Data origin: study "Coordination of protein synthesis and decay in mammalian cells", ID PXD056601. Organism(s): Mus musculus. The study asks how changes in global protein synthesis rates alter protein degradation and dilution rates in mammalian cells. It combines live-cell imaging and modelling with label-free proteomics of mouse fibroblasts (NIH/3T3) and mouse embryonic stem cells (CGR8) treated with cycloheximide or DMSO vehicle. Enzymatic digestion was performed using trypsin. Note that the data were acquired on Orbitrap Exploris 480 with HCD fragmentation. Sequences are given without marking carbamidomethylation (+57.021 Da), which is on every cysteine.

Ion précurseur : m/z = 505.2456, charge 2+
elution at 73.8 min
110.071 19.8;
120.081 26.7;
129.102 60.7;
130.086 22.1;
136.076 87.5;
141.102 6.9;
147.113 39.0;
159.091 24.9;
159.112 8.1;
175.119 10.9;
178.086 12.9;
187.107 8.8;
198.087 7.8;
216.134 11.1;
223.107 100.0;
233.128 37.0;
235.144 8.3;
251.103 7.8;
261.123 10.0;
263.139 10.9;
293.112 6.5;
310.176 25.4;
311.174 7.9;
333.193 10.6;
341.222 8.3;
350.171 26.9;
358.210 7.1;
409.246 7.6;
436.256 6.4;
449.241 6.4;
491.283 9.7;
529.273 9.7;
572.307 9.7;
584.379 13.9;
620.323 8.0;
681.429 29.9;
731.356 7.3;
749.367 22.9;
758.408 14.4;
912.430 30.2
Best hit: PYEESKEK, firm
PTMs: none
Formula: C44H68N10O17
Matched intensity: 42%
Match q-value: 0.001
Measured neutral mass: 1008.477 Da
Order not fixed by the main ion series: S5-E7
Identified fragments: 136.08: imm Y, 129.10: y1-H2O, 147.11: y1, 233.13: a2, 912.43: y7, 749.37: y6, 130.09: y1-NH3, 261.12: b2, 491.28: y4, 620.32: y5, 731.36: y6-H2O